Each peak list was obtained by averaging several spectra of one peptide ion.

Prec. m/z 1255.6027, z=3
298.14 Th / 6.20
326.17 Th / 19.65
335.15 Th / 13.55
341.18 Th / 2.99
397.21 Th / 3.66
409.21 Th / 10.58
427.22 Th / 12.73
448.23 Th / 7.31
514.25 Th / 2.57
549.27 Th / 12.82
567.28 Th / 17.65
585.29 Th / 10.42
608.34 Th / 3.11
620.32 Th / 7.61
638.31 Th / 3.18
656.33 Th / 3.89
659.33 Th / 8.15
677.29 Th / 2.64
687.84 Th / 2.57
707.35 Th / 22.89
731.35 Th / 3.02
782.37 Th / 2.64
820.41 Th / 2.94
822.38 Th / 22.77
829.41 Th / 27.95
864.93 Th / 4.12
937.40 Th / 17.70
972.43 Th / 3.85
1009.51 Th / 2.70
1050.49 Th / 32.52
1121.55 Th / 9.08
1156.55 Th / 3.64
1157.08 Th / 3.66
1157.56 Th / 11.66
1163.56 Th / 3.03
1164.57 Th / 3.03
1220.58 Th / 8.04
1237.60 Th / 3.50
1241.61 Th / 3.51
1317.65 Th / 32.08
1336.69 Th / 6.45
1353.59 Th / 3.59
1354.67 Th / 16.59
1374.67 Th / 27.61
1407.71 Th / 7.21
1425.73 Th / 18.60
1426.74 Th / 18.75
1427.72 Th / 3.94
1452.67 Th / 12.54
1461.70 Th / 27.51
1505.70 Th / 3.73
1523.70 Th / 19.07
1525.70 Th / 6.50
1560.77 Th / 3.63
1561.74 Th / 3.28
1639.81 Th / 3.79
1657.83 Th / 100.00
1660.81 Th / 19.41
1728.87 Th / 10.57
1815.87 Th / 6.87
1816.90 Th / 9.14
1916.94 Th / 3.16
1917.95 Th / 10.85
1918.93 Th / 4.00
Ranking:
1. LAS[Phospho]PSGSTSSGLEVVAPEVTSAPVSGPGILDDSATIC[Carbamidomethyl]R - 35%
2. LASPSGS[Phospho]TSSGLEVVAPEVTSAPVSGPGILDDSATIC[Carbamidomethyl]R - 15%
3. LASPSGSTS[Phospho]SGLEVVAPEVTSAPVSGPGILDDSATIC[Carbamidomethyl]R - 15%
4. LASPSGSTSS[Phospho]GLEVVAPEVTSAPVSGPGILDDSATIC[Carbamidomethyl]R - 10%
Too few site-determining ions to place the modification firmly.
Ion assignments (first sequence):
1657.83	y(16)
1050.49	y(9)
1317.65	y(12)
829.41	y(16)++
1374.67	y(13)
1461.70	y(14)
707.35	y(6)
822.38	y(7)
326.17	int. PEV
1523.70	b(16)
1426.74	b(16)-H3PO4 isotope
1425.73	b(16)-H3PO4
937.40	y(8)
1354.67	b(15)-H3PO4
335.15	y(2)
549.27	y(4)
427.22	int. PEVT
1452.67	b(15)
1728.87	y(17)
585.29	int. PEVTSA
1816.90	y(18) isotope
1121.55	y(22)++
659.33	y(12)++
1220.58	y(11)
620.32	y(5)
448.23	y(3)
1815.87	y(18)
298.14	int. APE
864.93	y(17)++
1427.72	b(16)-H3PO4 2nd isotope
1639.81	y(16)-H2O
1505.70	b(16)-H2O
397.21	int. VAPE
1157.08	y(23)++
1156.55	b(13)-H3PO4
1560.77	y(15)
1353.59	b(14)
1916.94	y(19)
1164.57	y(10) isotope
1163.56	y(10)
731.35	y(14)++
341.18	int. PVSG
820.41	y(16)-H2O++
514.25	int. PEVTS
687.84	y(13)++

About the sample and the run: The sample derives from Mus musculus. Fragmentation: HCD.